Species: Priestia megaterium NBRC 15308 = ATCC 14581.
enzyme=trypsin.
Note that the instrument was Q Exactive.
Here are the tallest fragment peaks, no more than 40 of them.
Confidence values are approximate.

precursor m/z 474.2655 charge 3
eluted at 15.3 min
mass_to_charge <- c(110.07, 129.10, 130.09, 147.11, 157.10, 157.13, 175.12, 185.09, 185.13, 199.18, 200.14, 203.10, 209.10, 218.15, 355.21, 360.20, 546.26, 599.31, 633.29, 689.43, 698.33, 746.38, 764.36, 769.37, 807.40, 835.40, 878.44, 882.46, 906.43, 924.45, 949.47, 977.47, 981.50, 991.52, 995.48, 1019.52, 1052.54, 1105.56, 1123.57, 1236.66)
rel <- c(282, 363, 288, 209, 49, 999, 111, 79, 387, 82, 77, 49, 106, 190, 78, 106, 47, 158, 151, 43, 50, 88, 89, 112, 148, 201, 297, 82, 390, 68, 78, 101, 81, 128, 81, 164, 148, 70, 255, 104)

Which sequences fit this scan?
ALIAAGHRFEHAK
P(correct): 99%

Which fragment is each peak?
y1 (147.11), y2 (218.15), y3 (355.21), y8 (981.50), y9 (1052.54), y10 (1123.57), y11 (1236.66), b2 (185.13), y1-H2O (129.10), y1-NH3 (130.09), y2-H2O (200.14), y10-H2O (1105.56), a2 (157.13), int HA (209.10), immonium H (110.07)

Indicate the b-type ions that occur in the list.
b2.

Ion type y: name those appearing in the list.
y1, y2, y3, y8, y9, y10 and y11.

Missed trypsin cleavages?
Missed cleavages: 1; C-terminal to R8.